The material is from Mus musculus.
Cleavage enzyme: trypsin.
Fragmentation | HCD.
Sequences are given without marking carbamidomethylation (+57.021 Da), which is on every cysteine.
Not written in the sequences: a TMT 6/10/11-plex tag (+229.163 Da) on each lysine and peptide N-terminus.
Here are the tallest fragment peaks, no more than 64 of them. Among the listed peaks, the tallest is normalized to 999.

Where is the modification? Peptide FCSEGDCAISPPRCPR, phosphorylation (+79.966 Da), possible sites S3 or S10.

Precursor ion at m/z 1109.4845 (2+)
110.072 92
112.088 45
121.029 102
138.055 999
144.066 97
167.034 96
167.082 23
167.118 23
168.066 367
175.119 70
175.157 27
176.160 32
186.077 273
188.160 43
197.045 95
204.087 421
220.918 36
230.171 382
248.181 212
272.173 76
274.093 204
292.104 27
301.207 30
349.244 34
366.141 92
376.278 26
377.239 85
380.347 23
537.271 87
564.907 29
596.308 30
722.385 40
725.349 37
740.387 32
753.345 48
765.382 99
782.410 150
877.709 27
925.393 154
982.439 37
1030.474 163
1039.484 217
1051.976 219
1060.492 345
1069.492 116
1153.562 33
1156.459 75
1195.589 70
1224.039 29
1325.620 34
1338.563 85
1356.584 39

The modification is assigned to S10: FCSEGDCAIS(+79.97)PPRCPR. For b4 at 753.345, b6 at 925.393 and b8 at 1156.459, S10 gives a match and placement on S3 gives none.

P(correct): 99%
Explained peaks:
  112.088 imm. R-NH3
  175.119 y1
  230.171 tag ion
  272.173 y2
  349.244 a1
  377.239 b1
  537.271 b2
  596.308 a3
  725.349 a4
  753.345 b4
  765.382 y6-NH3
  782.410 y6
  925.393 b6
  1060.492 precursor-H3PO4++
  1156.459 b8
  1195.589 y10-H3PO4
  1338.563 b10-H3PO4